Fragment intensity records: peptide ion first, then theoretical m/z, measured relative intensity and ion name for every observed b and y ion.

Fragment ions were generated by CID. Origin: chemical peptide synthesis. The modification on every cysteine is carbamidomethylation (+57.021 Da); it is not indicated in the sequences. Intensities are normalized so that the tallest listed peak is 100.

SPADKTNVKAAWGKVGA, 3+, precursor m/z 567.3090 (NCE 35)
722.899, 100 y14++
759.415, 99 y8
758.418, 80 y15++
506.775, 76 b10++
617.341, 66 y6
542.293, 64 b11++
688.378, 64 y7
813.410, 58 b8
806.944, 53 y16++
665.385, 52 y13++
471.256, 47 b9++
727.891, 42 b14++
431.261, 39 y5
601.338, 35 y12++
635.333, 33 b12++
444.259, 31 y9++
371.156, 24 b4
493.793, 22 y10++
777.425, 20 b15++
714.342, 17 b7
600.299, 15 b6
185.092, 10 b2
887.510, 10 y9
256.129, 8 b3
941.505, 8 b9
246.145, 8 y3
374.240, 8 y4
309.174, 7 y6++
300.653, 6 b6++
344.692, 4 y7++
407.209, 4 b8++
380.211, 4 y8++
216.134, 2 y5++
986.578, 2 y10
1083.579, 2 b11
1012.542, 1 b10
250.129, 1 b5++
1201.669, 1 y12
1269.659, 1 b12
1326.680, 1 b13
1100.621, 1 y11

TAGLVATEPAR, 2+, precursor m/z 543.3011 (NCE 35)
644.336, 100 y6
743.393, 81 b8
743.405, 81 y7
343.198, 48 b4
343.209, 48 y3
442.266, 47 b5
573.299, 38 y5
472.251, 19 y4
513.303, 18 b6
913.510, 17 y9
230.114, 13 b3
614.351, 8 b7
457.259, 7 y9++
173.092, 6 b2
175.119, 4 y1
856.489, 4 y8
492.777, 3 y10++
372.206, 2 y7++
911.483, 2 b10
840.446, 2 b9
246.156, 1 y2
287.153, 1 y5++
984.547, 1 y10

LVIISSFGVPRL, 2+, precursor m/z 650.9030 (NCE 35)
385.256, 100 y3
916.550, 62 b9
862.478, 35 y8
541.346, 34 y5
484.324, 20 y4
775.446, 15 y7
544.827, 15 y10++
975.562, 15 y9
688.414, 14 y6
1088.646, 12 y10
817.482, 12 b8
326.244, 10 b3
760.460, 10 b7
585.356, 10 b11++
439.328, 8 b4
526.360, 6 b5
213.160, 5 b2
613.392, 4 b6
288.203, 1 y2
594.361, 1 y11++
1013.603, 1 b10
488.285, 1 y9++
1187.715, 1 y11
1169.704, 1 b11
388.227, 1 y7++
431.743, 1 y8++

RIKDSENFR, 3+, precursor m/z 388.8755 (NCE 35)
436.230, 100 y3
257.161, 48 b4++
322.187, 38 y2
565.273, 26 y4
652.305, 26 y5
513.314, 25 b4
270.192, 24 b2
398.287, 21 b3
175.119, 20 y1
365.198, 15 b6++
300.677, 13 b5++
495.754, 10 b8++
326.656, 9 y5++
448.217, 8 y7++
504.759, 8 y8++
767.332, 6 y6
422.220, 5 b7++
729.389, 2 b6
218.619, 2 y3++
895.427, 2 y7
283.140, 2 y4++
600.346, 1 b5
161.597, 1 y2++
843.432, 1 b7

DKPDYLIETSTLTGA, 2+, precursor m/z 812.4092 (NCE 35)
845.440, 100 b7
767.885, 83 b14++
779.378, 81 y8
739.375, 50 b13++
732.356, 49 b6
974.483, 43 b8
1376.694, 41 b12
650.336, 28 y7
1075.531, 26 b9
1380.689, 25 y13
892.462, 25 y9
754.896, 24 y14++
1005.546, 17 y10
619.272, 16 b5
632.309, 11 b11++
549.288, 11 y6
1263.610, 11 b11
688.851, 10 b12++
248.124, 8 y3
1162.563, 8 b10
456.209, 7 b4
361.208, 4 y4
1168.610, 4 y11
462.256, 4 y5
538.269, 3 b9++
244.129, 3 b2
1477.742, 2 b13
341.182, 1 b3
423.224, 1 b7++
1508.784, 1 y14
1283.637, 1 y12

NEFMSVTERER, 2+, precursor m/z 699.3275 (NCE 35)
690.353, 100 y5
577.785, 73 y9++
1223.536, 25 b10
391.161, 23 b3
460.263, 16 y3
876.453, 8 y7
642.306, 7 y10++
304.162, 6 y2
244.093, 6 b2
504.251, 5 y8++
1094.494, 5 b9
1007.494, 4 y8
789.421, 3 y6
438.730, 3 y7++
589.305, 2 y4
609.234, 2 b5
1154.562, 2 y9
612.272, 2 b10++
522.202, 2 b4
395.214, 1 y6++
809.350, 1 b7
345.680, 1 y5++
938.392, 1 b8
708.302, 1 b6

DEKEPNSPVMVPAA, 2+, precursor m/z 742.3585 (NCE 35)
1226.572, 100 b11
684.375, 40 y7
684.845, 40 y13++
697.835, 37 b13++
258.145, 35 y3
982.503, 20 y10
713.310, 15 b6
885.450, 11 y9
1127.504, 11 b10
502.214, 10 b4
488.254, 10 y5
662.316, 10 b12++
1111.545, 9 y11
800.342, 9 b7
620.324, 8 y12++
613.790, 8 b11++
357.213, 7 y4
996.463, 7 b9
599.267, 4 b5
771.407, 4 y8
373.172, 4 b3
564.255, 3 b10++
587.322, 3 y6
449.201, 2 b8++
1239.640, 2 y12
897.395, 1 b8
245.077, 1 b2
1323.625, 1 b12

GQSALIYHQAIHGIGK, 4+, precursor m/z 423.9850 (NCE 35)
186.087, 100 b2
618.846, 69 y11++
562.304, 65 y10++
675.388, 56 y12++
535.275, 33 b10++
511.299, 21 y5
374.240, 15 y4
256.153, 14 y5++
273.119, 13 b3
480.772, 12 y9++
187.624, 11 y4++
516.276, 9 b15+++
159.113, 5 y3++
440.567, 5 b12+++
710.907, 3 y13++
499.756, 3 b9++
435.727, 3 b8++
624.383, 2 y6
457.241, 2 b5
570.325, 2 b6
204.134, 1 y2
459.574, 1 b13+++
695.420, 1 y7
171.104, 1 y5+++
823.478, 1 y8
275.164, 1 y8+++
312.695, 1 y6++
317.218, 1 y3
147.113, 1 y1
688.857, 1 b13++
733.388, 1 b7
660.346, 1 b12++
591.817, 1 b11++
344.156, 1 b4
754.423, 1 y14++
232.478, 1 y7+++
998.505, 1 b9
870.447, 1 b8

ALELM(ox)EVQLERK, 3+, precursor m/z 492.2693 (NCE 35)
645.840, 100 y10++
581.318, 39 y9++
185.128, 30 b2
703.333, 11 b6
702.382, 10 y11++
524.776, 9 y8++
386.737, 3 y6++
303.214, 3 y2
427.255, 2 b4
673.399, 1 y5
545.341, 1 y4
432.257, 1 y3
802.401, 1 b7
772.468, 1 y6
930.460, 1 b8
901.510, 1 y7
664.848, 1 b11++
1043.544, 1 b9
1172.587, 1 b10
216.632, 1 y3++
1048.546, 1 y8
1161.630, 1 y9

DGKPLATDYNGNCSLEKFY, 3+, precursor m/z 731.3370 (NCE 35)
1005.965, 100 b18++
932.431, 67 b17++
868.383, 29 b16++
329.150, 9 y2
457.245, 9 y3
616.274, 8 y10++
703.804, 7 b13++
699.371, 7 y5
946.430, 6 y16++
946.434, 6 y7
586.287, 6 y4
803.862, 5 b15++
786.403, 5 y6
623.789, 4 b12++
798.399, 4 b8
582.325, 3 b6
538.256, 3 b10++
697.806, 3 y11++
683.372, 3 b7
841.362, 3 y14++
961.463, 2 b9
566.767, 2 b11++
805.843, 2 y13++
1117.498, 2 y9
755.319, 2 y12++
511.287, 2 b5
747.320, 2 b14++
481.235, 2 b9++
559.253, 2 y9++
1075.505, 2 b10
530.742, 1 y8++
897.904, 1 y15++
473.721, 1 y7++
301.151, 1 b3
399.703, 1 b8++
342.190, 1 b7++
1010.478, 1 y17++
1060.477, 1 y8
1231.541, 1 y10
350.189, 1 y5++
1246.570, 1 b12
398.203, 1 b4
1132.527, 1 b11
1606.717, 1 b15
229.126, 1 y3++
1394.604, 1 y11
1735.759, 1 b16
1406.600, 1 b13
1493.633, 1 b14
256.147, 1 b5++
1509.631, 1 y12
1610.679, 1 y13
1681.716, 1 y14

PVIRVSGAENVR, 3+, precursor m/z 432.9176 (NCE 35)
550.812, 100 y10++
600.346, 73 y11++
197.128, 9 b2
494.270, 8 y9++
517.273, 5 y4
388.230, 5 y3
326.711, 4 b6++
645.331, 3 y6
512.283, 3 b10++
233.660, 3 b4++
175.119, 3 y1
390.740, 2 b8++
588.310, 2 y5
455.261, 2 b9++
355.221, 1 b7++
709.436, 1 b7
283.195, 1 b5++
732.363, 1 y7
274.187, 1 y2
565.382, 1 b5
466.314, 1 b4
780.473, 1 b8
831.432, 1 y8
294.659, 1 y5++
652.414, 1 b6
416.220, 1 y8++
561.817, 1 b11++
310.213, 1 b3
323.169, 1 y6++
259.140, 1 y4++
909.515, 1 b9
1023.558, 1 b10
194.619, 1 y3++
1100.617, 1 y10